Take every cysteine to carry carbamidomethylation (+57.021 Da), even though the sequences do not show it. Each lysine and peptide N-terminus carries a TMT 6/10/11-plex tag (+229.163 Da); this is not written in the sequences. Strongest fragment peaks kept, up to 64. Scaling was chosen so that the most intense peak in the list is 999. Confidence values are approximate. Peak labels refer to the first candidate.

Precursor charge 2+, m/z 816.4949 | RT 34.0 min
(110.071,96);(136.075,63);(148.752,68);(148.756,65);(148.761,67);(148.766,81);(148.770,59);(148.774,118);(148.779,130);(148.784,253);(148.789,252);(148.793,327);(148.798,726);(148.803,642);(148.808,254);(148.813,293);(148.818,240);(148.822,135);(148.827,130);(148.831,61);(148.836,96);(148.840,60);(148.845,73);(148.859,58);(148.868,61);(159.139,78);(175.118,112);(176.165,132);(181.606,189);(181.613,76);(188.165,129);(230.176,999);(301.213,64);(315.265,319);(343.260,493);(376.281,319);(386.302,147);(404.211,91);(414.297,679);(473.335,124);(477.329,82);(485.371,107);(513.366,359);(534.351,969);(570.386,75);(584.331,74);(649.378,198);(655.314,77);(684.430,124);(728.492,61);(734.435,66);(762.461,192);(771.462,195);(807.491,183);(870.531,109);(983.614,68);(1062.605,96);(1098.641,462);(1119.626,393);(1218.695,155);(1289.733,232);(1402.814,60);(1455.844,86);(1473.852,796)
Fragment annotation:
y1 376.281
y2 477.329
y3 534.351
y4 649.378
y5 762.461
y9 1062.605
y10 1119.626
y11 1218.695
y12 1289.733
b1 343.260
b2 414.297
b3 513.366
b4 570.386
b6 684.430
b7 771.462
b8 870.531
b9 983.614
b10 1098.641
a1 315.265
a2 386.302
a3 485.371
prec-H2O++ 807.491
Call: LAVGGGSVLDGTK
Match probability: 99%
Runners-up: nothing close
Formula: C66[13C]8H128N16[15N]2O22
Monoisotopic mass: 1630.9660 Da
Matched intensity: 44%
Backbone bonds with an ion: 11 of 12
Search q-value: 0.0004
Taxon: Escherichia coli
Cleavage: one end was not made by the enzyme
Order taken from the database: none

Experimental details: Derived from Escherichia coli. Recorded for this sample: strain: DH5-alpha; material: cell lysate digest; medium: LB broth. Digestion enzyme: trypsin. MS instrument: Orbitrap Fusion | fragmentation: HCD.